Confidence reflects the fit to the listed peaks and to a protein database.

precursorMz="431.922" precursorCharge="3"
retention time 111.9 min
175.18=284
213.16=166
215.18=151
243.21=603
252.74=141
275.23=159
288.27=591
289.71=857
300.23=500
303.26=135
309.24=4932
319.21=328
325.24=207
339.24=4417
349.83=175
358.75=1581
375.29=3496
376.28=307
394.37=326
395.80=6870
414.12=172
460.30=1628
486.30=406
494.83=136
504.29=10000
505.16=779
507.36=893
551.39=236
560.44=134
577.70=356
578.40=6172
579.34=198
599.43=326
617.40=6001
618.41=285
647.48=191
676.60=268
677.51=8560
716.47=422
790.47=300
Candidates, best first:
1) (tmtpro)-AMAVLESLR (prob. 99%)
Modifications: a TMTpro tag on the N-terminus
Calculated monoisotopic mass: 1292.7447 Da
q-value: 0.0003
Protein: Glutamine--tRNA ligase (QARS1, P47897)
Taxon: Homo sapiens
Observed mass: 1292.744 Da
Peak labels:
175.18=284 (y1)
213.16=166 (none)
215.18=151 (none)
243.21=603 (none)
252.74=141 (none)
275.23=159 (none)
288.27=591 (y2)
289.71=857 (b3++)
300.23=500 (y5-H2O++)
303.26=135 (none)
309.24=4932 (y5++)
319.21=328 (none)
325.24=207 (none)
339.24=4417 (b4++)
349.83=175 (none)
358.75=1581 (y6++)
375.29=3496 (y3)
376.28=307 (none)
394.37=326 (y7++)
395.80=6870 (b5++)
414.12=172 (none)
460.30=1628 (none)
486.30=406 (y4-H2O)
494.83=136 (none)
504.29=10000 (y4)
505.16=779 (y4 13C)
507.36=893 (b2)
551.39=236 (b8-H2O++)
560.44=134 (none)
577.70=356 (none)
578.40=6172 (b3)
579.34=198 (b3 13C)
599.43=326 (y5-H2O)
617.40=6001 (y5)
618.41=285 (y5 13C)
647.48=191 (none)
676.60=268 (none)
677.51=8560 (b4)
716.47=422 (y6)
790.47=300 (b5)

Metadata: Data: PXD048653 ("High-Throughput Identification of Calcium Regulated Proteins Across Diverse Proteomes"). The sample was sourced from Homo sapiens. HEK293T lysate mixed with EGTA, CaCl2, MgCl2 or both, heated 42-62 °C, soluble fraction collected; reduced, alkylated, SP3 cleanup, LysC/trypsin digestion, TMTpro labelling, fractionation; Orbitrap Eclipse LC-MS/MS. The sample: strain: HEK293T; material: cell lysate, soluble fraction after heating; treatment: thermal gradient 42-62 °C (PISA); fraction: 2. Enzyme: trypsin. MS instrument: Orbitrap Eclipse | fragmentation: CID. Fragments were measured at unit resolution, so match them within 0.5 m/z.